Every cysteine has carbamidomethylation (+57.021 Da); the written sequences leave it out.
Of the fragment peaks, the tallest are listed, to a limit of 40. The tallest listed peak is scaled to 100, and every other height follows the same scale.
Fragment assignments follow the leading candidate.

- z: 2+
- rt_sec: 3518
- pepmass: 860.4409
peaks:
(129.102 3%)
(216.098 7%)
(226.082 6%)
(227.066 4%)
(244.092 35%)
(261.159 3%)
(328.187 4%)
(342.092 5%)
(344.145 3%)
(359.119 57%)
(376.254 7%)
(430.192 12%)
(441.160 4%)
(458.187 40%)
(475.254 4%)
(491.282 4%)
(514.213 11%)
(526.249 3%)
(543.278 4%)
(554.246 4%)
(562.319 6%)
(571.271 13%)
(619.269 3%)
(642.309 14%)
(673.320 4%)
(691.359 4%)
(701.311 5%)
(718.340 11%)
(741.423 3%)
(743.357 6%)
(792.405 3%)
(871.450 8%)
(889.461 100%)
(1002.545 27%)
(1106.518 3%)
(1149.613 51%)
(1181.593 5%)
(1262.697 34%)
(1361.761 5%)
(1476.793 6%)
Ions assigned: y3 376.254, y4 491.282, y5 562.319, y6 691.359, y7 792.405, y8 889.461, y9 1002.545, y10 1149.613, y11 1262.697, y12 1361.761, y13 1476.793, b2 244.092, b3 359.119, b4 458.187, b5 571.271, b6 718.340, y1-H2O 129.102, y8-H2O 871.450, b2-H2O 226.082, b2-NH3 227.066, b3-NH3 342.092, b4-NH3 441.160, b5-NH3 554.246, b6-NH3 701.311, a2 216.098, a4 430.192, a5 543.278, int LF 261.159, int DVL 328.187, int EDV 344.145, int DVLF 475.254, int PTEAD 514.213, int PTEADK 642.309
First choice: NEDVLFIPTEADKTK
Chance of being right: 0.50
Not ruled out: NEDVIFIPTEADKTK, probability 0.50
I/L variants: identical fragment masses.

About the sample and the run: The biological material was derived from Segatella baroniae B14. Experimental condition: strain: B14; material: cells; medium: M2-B. Digestion protease: trypsin. These are HCD spectra acquired on Q Exactive HF.